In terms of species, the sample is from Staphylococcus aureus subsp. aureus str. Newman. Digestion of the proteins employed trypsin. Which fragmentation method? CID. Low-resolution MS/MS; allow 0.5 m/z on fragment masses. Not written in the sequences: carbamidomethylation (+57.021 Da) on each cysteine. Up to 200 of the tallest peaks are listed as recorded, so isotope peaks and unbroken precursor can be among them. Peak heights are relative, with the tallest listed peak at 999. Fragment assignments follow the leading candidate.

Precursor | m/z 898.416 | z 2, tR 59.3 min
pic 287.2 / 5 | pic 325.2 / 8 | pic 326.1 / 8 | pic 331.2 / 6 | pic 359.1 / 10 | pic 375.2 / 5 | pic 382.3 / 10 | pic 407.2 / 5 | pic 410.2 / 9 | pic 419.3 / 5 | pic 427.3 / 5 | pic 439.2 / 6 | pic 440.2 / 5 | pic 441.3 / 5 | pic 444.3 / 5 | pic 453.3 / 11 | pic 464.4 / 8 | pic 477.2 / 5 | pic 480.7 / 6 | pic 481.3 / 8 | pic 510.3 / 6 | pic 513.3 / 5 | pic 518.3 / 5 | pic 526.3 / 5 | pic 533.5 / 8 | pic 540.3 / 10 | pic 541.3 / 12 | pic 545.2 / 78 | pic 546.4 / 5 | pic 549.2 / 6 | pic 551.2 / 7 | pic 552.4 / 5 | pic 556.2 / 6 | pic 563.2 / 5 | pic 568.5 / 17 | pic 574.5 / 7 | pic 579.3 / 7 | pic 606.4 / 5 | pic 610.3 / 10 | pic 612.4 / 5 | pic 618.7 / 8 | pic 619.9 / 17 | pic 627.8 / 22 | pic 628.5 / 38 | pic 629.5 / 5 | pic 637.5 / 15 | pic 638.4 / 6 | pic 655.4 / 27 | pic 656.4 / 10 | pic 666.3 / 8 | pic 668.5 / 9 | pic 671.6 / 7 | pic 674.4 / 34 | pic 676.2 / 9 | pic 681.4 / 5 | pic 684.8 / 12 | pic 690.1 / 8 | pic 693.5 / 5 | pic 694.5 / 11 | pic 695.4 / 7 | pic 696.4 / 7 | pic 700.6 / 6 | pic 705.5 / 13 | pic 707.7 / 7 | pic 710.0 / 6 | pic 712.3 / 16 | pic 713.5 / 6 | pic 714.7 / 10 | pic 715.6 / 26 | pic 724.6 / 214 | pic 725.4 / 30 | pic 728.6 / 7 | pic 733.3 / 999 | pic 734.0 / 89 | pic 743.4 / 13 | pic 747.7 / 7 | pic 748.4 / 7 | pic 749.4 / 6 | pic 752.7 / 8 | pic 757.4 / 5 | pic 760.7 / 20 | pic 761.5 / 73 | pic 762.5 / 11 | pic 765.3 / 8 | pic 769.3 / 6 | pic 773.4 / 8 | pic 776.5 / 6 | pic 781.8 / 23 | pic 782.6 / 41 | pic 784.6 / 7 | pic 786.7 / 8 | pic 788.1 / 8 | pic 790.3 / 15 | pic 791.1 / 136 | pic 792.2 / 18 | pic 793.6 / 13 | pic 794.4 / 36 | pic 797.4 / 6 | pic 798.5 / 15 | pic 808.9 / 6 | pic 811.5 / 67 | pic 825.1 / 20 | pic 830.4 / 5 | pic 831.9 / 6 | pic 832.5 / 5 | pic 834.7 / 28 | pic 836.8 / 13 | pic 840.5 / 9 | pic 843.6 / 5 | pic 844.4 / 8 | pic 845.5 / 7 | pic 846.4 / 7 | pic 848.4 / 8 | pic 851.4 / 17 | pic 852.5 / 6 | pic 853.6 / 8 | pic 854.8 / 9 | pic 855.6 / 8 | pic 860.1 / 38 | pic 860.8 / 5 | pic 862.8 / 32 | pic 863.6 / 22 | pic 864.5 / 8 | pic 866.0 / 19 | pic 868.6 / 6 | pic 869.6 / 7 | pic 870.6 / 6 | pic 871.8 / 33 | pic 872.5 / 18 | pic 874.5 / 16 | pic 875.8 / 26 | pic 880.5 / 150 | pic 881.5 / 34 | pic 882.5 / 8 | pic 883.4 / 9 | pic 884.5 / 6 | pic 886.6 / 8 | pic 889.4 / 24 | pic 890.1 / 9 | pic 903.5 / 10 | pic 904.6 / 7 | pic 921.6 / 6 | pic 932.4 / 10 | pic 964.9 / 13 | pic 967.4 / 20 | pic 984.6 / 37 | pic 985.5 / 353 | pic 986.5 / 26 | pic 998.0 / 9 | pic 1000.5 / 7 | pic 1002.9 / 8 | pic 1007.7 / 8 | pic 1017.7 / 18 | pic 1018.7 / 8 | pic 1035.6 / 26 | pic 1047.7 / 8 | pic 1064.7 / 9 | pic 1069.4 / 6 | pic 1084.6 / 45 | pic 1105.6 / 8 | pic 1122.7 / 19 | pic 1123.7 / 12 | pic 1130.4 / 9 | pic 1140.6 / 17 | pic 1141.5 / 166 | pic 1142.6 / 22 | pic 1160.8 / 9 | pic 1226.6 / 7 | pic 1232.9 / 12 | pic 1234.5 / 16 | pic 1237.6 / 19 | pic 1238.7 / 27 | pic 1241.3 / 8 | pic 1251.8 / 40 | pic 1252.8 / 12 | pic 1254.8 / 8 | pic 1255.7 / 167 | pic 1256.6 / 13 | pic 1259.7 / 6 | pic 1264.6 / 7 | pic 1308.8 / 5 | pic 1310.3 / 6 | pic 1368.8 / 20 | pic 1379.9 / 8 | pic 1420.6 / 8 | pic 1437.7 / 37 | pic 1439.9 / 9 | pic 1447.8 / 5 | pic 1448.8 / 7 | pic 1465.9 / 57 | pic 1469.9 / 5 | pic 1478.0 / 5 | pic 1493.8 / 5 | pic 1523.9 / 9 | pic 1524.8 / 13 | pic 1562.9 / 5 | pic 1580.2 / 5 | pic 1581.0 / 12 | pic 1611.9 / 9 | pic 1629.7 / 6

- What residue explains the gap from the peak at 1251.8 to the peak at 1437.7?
  The spacing of 185.9 matches tryptophan (W), whose residue mass is 186.1.

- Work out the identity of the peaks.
  628.5 y11++
655.4 b6
656.4 b6 13C
674.4 y5
724.6 y13-H2O++
733.3 y13++
761.5 y6
762.5 y6 13C
791.1 y14++
794.4 b8-NH3
811.5 b8
880.5 y7-H2O or b9-H2O
889.4 prec-H2O++
985.5 y8
986.5 y8 13C
1035.6 b10
1084.6 y9
1141.5 y10
1142.6 y10 13C
1238.7 y11-NH3
1251.8 b12
1252.8 b12 13C
1255.7 y11
1256.6 y11 13C
1437.7 b13
1465.9 y13

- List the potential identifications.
  SQDPINGVSHSEWSSR(+10.01)
Probability: 0.99
Close rivals: n/a